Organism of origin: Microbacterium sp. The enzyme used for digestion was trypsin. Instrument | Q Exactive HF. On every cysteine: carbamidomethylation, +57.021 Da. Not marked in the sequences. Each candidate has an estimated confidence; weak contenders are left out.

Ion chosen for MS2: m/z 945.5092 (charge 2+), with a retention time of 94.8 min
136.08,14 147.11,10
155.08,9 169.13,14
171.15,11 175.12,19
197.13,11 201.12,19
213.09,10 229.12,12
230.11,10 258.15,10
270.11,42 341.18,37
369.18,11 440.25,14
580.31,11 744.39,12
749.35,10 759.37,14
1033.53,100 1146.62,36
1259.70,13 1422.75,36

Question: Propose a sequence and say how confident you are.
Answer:
#1 GPDVVYLIPDQLAAYQK (99%)

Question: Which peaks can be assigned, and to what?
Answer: 136.08 [imm Y], 147.11 [y1], 155.08 [b2], 213.09 [internal PD], 258.15 [y2-NH3], 270.11 [b3], 341.18 [a4], 369.18 [b4], 580.31 [y5], 744.39 [b7], 1033.53 [y9], 1146.62 [y10], 1259.70 [y11], 1422.75 [y12]

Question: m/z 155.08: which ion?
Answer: m/z 155.08: b2, the first 2 residues (GP), charge 1+.

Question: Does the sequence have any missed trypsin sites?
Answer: None present.

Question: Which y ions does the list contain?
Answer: y1, y5, y9, y10, y11 and y12.

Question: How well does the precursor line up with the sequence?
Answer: With a calculated m/z of 945.5040, the error comes to +5.5 ppm.